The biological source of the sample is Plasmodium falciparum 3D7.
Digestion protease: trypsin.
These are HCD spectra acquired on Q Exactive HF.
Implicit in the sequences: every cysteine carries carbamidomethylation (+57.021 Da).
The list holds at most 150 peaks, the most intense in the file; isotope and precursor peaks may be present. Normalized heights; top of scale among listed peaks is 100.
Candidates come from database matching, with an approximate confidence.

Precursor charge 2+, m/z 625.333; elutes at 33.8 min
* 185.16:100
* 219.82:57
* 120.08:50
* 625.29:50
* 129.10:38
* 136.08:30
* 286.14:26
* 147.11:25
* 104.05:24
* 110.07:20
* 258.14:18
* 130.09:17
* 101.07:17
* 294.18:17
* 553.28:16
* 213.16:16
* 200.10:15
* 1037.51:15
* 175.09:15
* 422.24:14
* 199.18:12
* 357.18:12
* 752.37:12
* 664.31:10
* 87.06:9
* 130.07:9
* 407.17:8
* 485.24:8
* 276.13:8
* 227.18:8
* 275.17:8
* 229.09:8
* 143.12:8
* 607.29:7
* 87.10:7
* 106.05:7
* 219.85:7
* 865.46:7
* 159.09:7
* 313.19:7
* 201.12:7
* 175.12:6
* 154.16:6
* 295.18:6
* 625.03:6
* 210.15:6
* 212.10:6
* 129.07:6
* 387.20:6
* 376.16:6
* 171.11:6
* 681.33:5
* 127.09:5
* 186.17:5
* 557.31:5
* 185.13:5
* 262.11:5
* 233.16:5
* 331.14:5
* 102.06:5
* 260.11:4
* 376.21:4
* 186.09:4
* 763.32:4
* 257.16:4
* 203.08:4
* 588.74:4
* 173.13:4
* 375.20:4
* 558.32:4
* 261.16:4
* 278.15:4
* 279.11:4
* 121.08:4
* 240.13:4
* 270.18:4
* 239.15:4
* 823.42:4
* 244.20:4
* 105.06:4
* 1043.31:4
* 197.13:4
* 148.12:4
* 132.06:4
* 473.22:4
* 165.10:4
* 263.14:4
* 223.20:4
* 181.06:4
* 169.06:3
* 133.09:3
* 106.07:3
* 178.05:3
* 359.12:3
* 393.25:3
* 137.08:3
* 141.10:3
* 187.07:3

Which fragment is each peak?
147.11 y1 +K, 275.17 y2 +Q, 422.24 y3 +F, 553.28 y4 +M, 681.33 y5 +Q, 752.37 y6 +A, 865.46 y7 +L, 1037.51 y9 +GD, 213.16 b2 +VI, 270.18 b3 +G, 129.10 y1-H2O, 130.09 y1-NH3, 257.16 y2-H2O, 258.14 y2-NH3, 664.31 y5-NH3, 185.16 a2, 286.14 int IGD, 313.19 int LAQ, 331.14 int AQM, 357.18 int GDLA, 407.17 int QMF, 101.07 imm. Q, 104.05 imm. M, 120.08 imm. F, 105.06 imm. M isotope, 121.08 imm. F isotope, 148.12 y1 isotope, 186.17 a2 isotope

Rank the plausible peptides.
VIGDLAQMFQK
Confidence: very strong, 99%

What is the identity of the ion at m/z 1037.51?
The identity of the m/z 1037.51 peak is y9: the last 9 residues (GDLAQMFQK), charge 1+.

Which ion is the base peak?
m/z 185.16 is assigned as a2, that is, the first 2 residues (VI), charge 1+, minus CO.

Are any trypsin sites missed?
No, none.